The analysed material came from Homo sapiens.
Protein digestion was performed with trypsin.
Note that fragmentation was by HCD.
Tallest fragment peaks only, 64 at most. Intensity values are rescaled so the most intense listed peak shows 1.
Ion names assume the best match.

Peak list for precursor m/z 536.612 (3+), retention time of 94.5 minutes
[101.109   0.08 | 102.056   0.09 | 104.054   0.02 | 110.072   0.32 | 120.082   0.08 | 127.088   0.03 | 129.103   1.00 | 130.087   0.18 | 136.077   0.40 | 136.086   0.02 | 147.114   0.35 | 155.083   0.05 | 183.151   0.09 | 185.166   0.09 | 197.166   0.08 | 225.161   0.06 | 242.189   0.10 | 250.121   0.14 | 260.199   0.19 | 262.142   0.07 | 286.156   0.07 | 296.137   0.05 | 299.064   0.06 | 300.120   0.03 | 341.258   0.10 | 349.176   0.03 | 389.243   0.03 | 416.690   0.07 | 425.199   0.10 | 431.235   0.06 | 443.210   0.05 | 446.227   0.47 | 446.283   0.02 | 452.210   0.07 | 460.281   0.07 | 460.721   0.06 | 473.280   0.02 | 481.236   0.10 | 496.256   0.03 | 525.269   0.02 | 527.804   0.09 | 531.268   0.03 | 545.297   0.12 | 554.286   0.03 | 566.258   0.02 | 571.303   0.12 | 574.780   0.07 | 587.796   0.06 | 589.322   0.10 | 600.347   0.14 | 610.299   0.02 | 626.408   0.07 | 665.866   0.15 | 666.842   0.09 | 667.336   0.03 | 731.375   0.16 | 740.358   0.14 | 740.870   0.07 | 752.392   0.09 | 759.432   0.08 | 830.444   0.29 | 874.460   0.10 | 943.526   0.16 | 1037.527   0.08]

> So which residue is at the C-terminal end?
Residue: lysine (K).

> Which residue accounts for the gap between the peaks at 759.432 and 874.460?
The gap equals 115.028 and corresponds to aspartate (D), which has a residue mass of 115.027.

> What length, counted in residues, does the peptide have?
It has 14 residues.

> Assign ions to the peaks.
a1 at 101.11 | imm E at 102.06 | imm H at 110.07 | imm F at 120.08 | y1-H2O at 129.10 | y1-NH3 at 130.09 | imm Y at 136.08 | y1 at 147.11 | y2-H2O at 242.19 | y2 at 260.20 | b5²⁺ at 286.16 | internal-SAH at 296.14 | y3 at 389.24 | b7-NH3²⁺ at 416.69 | b7²⁺ at 425.20 | internal-FSAH at 443.21 | b8-NH3²⁺ at 452.21 | y4 at 460.28 | b8²⁺ at 460.72 | b10-NH3²⁺ at 566.26 | b5 at 571.30 | b10²⁺ at 574.78 | y10²⁺ at 587.80 | y5 at 589.32 | b11²⁺ at 610.30 | y13²⁺ at 740.36 | y7 at 759.43 | y8 at 874.46 | y9 at 1037.53

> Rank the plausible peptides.
KFSAHYDAVEAELK - secure, 99%

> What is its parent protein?
Protein FAM50A (FAM50A, Q14320), residues 48 to 61.

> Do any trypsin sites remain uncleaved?
The missed-cleavage count is 1, with no cut after K1.

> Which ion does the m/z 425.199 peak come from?
m/z 425.199 is due to b7²⁺, that is, the first 7 residues (KFSAHYD), charge 2+.